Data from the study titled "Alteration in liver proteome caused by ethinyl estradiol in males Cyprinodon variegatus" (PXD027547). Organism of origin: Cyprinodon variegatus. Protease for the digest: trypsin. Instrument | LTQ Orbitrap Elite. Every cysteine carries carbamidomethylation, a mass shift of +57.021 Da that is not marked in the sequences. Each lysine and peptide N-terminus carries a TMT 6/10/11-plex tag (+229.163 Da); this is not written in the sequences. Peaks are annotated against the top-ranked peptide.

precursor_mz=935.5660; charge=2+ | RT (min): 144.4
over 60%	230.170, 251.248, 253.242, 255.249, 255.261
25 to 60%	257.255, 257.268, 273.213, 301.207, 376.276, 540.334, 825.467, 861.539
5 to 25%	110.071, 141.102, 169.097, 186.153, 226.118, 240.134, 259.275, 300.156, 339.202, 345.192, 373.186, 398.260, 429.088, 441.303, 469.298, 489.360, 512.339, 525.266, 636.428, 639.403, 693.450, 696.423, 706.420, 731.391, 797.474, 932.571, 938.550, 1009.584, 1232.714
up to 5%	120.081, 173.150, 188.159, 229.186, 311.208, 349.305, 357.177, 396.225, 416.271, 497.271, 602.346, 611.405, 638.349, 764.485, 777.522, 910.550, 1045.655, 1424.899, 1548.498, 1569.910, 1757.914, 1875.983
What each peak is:
mz,ion
376.276,y1 +K
489.360,y2 +L
636.428,y3 +F
693.450,y4 +G
764.485,y5 +A
861.539,y6 +P
932.571,y7 +A
1045.655,y8 +L
1569.910,y14
301.207,b1 +A
398.260,b2 +P
469.298,b3 +A
540.334,b4 +A
639.403,b5 +V
696.423,b6 +G
825.467,b7 +E
938.550,b8 +L
1009.584,b9 +A
273.213,a1
441.303,a3
512.339,a4
611.405,a5
797.474,a7
910.550,a8
226.118,internal PAG
240.134,internal PAA
300.156,internal GEL
339.202,internal PAAV
357.177,internal AVGE
373.186,internal PAGF
396.225,internal PAAVG
525.266,internal PAAVGE
120.081,imm(F)
230.170,intact tag
Assignment: APAAVGELAPAGFLK (confidence 99%)
Elemental formula: C82[13C]8H146N18[15N]2O22; Theoretical neutral mass: 1869.1130 Da; Explained intensity: 54%; Bonds covered: 14 of 14; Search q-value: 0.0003; Species: Cyprinodon variegatus; Neutral mass: 1869.117 Da